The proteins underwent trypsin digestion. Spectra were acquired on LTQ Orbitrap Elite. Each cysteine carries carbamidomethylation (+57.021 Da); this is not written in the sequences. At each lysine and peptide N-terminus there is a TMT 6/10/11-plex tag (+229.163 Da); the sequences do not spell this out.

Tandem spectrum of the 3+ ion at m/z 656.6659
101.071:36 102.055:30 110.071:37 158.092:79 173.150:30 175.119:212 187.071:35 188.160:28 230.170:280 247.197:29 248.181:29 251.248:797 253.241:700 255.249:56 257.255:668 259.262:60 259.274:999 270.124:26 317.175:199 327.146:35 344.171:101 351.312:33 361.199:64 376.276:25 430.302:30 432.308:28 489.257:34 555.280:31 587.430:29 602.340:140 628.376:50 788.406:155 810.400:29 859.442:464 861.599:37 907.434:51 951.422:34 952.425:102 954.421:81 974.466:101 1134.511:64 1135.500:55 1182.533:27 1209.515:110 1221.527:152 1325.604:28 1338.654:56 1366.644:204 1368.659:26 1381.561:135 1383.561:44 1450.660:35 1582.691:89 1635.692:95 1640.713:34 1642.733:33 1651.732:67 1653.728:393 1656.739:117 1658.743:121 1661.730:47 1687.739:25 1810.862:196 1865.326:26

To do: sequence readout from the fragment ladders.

With a charge of 3+, the precursor at m/z 656.6659 amounts to 1966.976 Da as a neutral molecule.

Series: y; read from: C-terminus; start: water plus a proton (19.018):
y1 175.119: +156.101 = R
y2 361.199: +186.080 = W
y3 489.257: +128.058 = Q
y4 602.340: +113.083 = L/I
y ion 788.406: +186.066 = a gap that fits W, or A + D, or E + G (order open)
y ion 859.442: +71.036 = A
y ion 974.466: +115.024 = D
y ion 1134.511: +160.045 = C(+57.02)
y ion 1221.527: +87.016 = S
y ion 1381.561: +160.034 = C(+57.02)
From the final y ion to the full peptide (MH+): 586.42 = K(+229.16) with the terminal +229.16

Reading from the N-terminal end, the b series starts at a proton (1.007):
b1 587.430: +586.423 = K(+229.16) with the terminal +229.16
b ion 1366.644: +779.214 = a stretch that the mass alone does not identify

Result: KCSCDA[gap 186.066]LQWR, incomplete where a mass is shown. Each L may be isoleucine.

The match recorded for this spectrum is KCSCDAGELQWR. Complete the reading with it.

The gap of 186.066 is GE, calculated 186.064.
The peptide's calculated mass is 1966.976 Da.

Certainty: 0.99
Annotated peaks:
175.119 y1
361.199 y2
489.257 y3
602.340 y4
788.406 y6
859.442 y7
974.466 y8
1134.511 y9
1221.527 y10
1381.561 y11
587.430 b1
555.280 b5(2+)
1366.644 b8
158.092 y1-NH3
344.171 y2-NH3
1338.654 a8
101.071 immonium Q
102.055 immonium E
230.170 cleaved tag